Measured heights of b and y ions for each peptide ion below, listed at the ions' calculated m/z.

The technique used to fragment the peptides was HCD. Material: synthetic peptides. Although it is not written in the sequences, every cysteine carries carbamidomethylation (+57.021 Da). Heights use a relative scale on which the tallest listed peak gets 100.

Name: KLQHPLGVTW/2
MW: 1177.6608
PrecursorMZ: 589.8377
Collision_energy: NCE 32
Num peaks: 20
205.097 77 y1
242.186 4 b2
302.682 2 b5++
306.145 100 y2
359.224 6 b6++
370.245 8 b3
387.735 30 b7++
437.269 23 b8++
462.235 4 y4
487.793 13 b9++
507.304 64 b4
575.319 8 y5
604.357 2 b5
672.372 17 y6
717.441 17 b6
774.462 28 b7
809.430 6 y7
873.531 64 b8
974.578 26 b9
1050.573 4 y9

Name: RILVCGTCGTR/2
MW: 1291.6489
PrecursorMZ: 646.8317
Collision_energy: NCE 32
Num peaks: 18
175.119 100 y1
270.192 12 b2
333.188 12 y3
383.277 24 b3
482.345 46 b4
493.219 8 y4
559.776 7 b10++
594.266 8 y5
642.376 22 b5
651.288 28 y6
699.397 38 b6
800.445 34 b7
811.319 51 y7
910.387 45 y8
960.475 29 b8
1017.497 28 b9
1023.471 84 y9
1136.555 96 y10

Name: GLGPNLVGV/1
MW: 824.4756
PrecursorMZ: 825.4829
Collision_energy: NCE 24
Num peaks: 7
325.187 3 b4
439.230 5 b5
552.314 35 b6
598.356 13 y6
651.382 100 b7
655.377 28 y7
708.404 9 b8